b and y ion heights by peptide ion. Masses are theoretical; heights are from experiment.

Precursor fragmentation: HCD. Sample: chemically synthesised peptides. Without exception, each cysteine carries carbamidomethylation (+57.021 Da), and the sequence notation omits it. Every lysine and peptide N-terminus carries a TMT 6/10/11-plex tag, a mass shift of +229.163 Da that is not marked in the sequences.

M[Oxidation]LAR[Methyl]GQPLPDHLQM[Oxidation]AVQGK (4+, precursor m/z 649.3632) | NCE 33
281.182   40 = y3++
330.716   10 = y4++
376.276   90 = y1+
433.297   629 = y2+
439.752   20 = y6++
458.765   30 = b6++
490.290   10 = b2+
492.605   330 = b11+++
503.781   60 = y7++
530.299   140 = b12+++
561.356   999 = y3+
563.834   60 = b8++
572.985   589 = b13+++
622.003   659 = y15+++
628.853   100 = y9++
660.424   430 = y4+
669.874   410 = b10++
678.709   310 = y16+++
721.385   90 = b17+++
731.461   280 = y5+
734.893   30 = y11++
738.403   410 = b11++
791.435   20 = y12++
794.945   170 = b12++
858.974   70 = b13++
878.497   150 = y6+
1006.555   40 = y7+

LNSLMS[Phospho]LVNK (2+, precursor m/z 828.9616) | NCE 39
343.254   490 = b1+
376.276   779 = y1+
457.297   330 = b2+
490.319   999 = y2+
544.329   440 = b3+
589.387   280 = y3+
657.413   440 = b4+
702.471   170 = y4+
788.454   330 = b5+

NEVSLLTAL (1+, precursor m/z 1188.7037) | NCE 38
203.139   10 = y2+
344.213   280 = b1+
473.256   999 = b2+
572.324   529 = b3+
659.356   939 = b4+
772.440   460 = b5+
885.524   220 = b6+
986.572   90 = b7+
1057.609   20 = b8+

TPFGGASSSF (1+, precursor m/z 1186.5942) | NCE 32
166.086   20 = y1+
253.118   30 = y2+
331.218   999 = b1+
555.241   30 = y6+
575.339   340 = b3+
612.262   80 = y7+
632.361   240 = b4+
689.382   340 = b5+
759.331   70 = y8+
760.419   430 = b6+
847.451   310 = b7+
856.384   919 = y9+
934.483   250 = b8+
1021.515   210 = b9+

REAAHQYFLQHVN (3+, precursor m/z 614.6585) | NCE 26
232.129   125 = y2+
369.188   125 = y3+
397.727   42 = b5++
461.756   125 = b6++
543.288   83 = b7++
616.822   83 = b8++
673.364   166 = b9++
737.394   999 = b10++
805.923   250 = b11++

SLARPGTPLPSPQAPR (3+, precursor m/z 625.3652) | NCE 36
175.119   235 = y1+
272.172   143 = y2+
284.664   102 = y5++
317.202   71 = b1+
329.216   326 = b4++
343.209   61 = y3+
376.706   122 = y7++
377.742   10 = b5++
406.253   41 = b6++
430.286   102 = b2+
456.777   143 = b7++
471.267   20 = y4+
481.775   20 = y9++
501.323   122 = b3+
505.303   51 = b8++
561.845   377 = b9++
568.320   224 = y5+
610.372   122 = b10++
653.888   540 = b11++
655.352   122 = y6+
657.424   31 = b4+
702.414   20 = b12++
722.905   41 = y14++
752.405   999 = y7+
766.443   459 = b13++
779.447   112 = y15++
801.962   285 = b14++
811.499   31 = b6+
850.488   133 = b15++
865.489   92 = y8+
912.546   20 = b7+
962.542   459 = y9+
1063.589   41 = y10+
1122.683   71 = b9+
1217.664   265 = y12+
1306.768   31 = b11+

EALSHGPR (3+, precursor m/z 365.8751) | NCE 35
175.119   649 = y1+
233.630   599 = y4++
272.172   200 = y2+
277.146   130 = y5++
329.193   969 = y3+
359.213   450 = b1+
412.727   40 = b6++
430.250   999 = b2+
466.252   350 = y4+
543.334   539 = b3+
553.284   210 = y5+
630.366   410 = b4+

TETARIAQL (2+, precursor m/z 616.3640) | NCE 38
132.102   114 = y1+
260.160   253 = y2+
331.218   417 = b1+
394.727   999 = b5++
444.282   25 = y4+
451.269   152 = b6++
460.260   594 = b2+
486.787   405 = b7++
550.817   809 = b8++
561.308   519 = b3+
600.383   63 = y5+
632.345   303 = b4+
671.420   114 = y6+
788.446   76 = b5+
901.510   253 = y8+
972.568   38 = b7+

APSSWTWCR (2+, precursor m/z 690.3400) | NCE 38
175.119   420 = y1+
301.207   999 = b1+
335.150   100 = y2+
398.260   20 = b2+
485.292   60 = b3+
521.229   90 = y3+
540.240   20 = y8++
572.324   190 = b4+
622.277   70 = y4+
758.403   150 = b5+
808.356   50 = y5+
859.451   190 = b6+
895.388   50 = y6+
982.420   70 = y7+
1045.530   40 = b7+
1079.473   539 = y8+
1205.561   50 = b8+

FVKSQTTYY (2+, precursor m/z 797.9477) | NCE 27
182.081   20 = y1+
345.145   60 = y2+
377.239   140 = b1+
446.192   20 = y3+
460.802   40 = b4++
476.307   90 = b2+
524.831   240 = b5++
575.355   370 = b6++
625.879   889 = b7++
707.411   999 = b8++
833.565   60 = b3+
920.597   40 = b4+
1048.656   70 = b5+
1119.588   110 = y7+
1149.703   50 = b6+
1218.657   110 = y8+
1250.751   40 = b7+

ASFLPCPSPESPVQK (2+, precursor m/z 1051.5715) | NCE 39
301.207   330 = b1+
376.276   320 = y1+
388.239   859 = b2+
504.334   290 = y2+
535.308   999 = b3+
603.403   50 = y3+
648.392   509 = b4+
700.456   450 = y4+
745.445   20 = b5+
787.488   200 = y5+
905.475   70 = b6+
916.530   30 = y6+
1013.583   230 = y7+
1089.560   20 = b8+
1100.615   40 = y8+
1197.668   120 = y9+
1357.698   30 = y10+
1454.751   60 = y11+

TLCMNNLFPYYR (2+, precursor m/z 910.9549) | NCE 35
175.119   559 = y1+
331.218   739 = b1+
338.182   170 = y2+
444.302   370 = b2+
598.298   929 = y4+
604.333   609 = b3+
735.373   260 = b4+
745.367   519 = y5+
963.459   999 = b6+
972.494   240 = y7+
1076.543   719 = b7+
1086.537   250 = y8+
1217.577   210 = y9+
1223.611   809 = b8+
1377.608   450 = y10+
1490.692   270 = y11+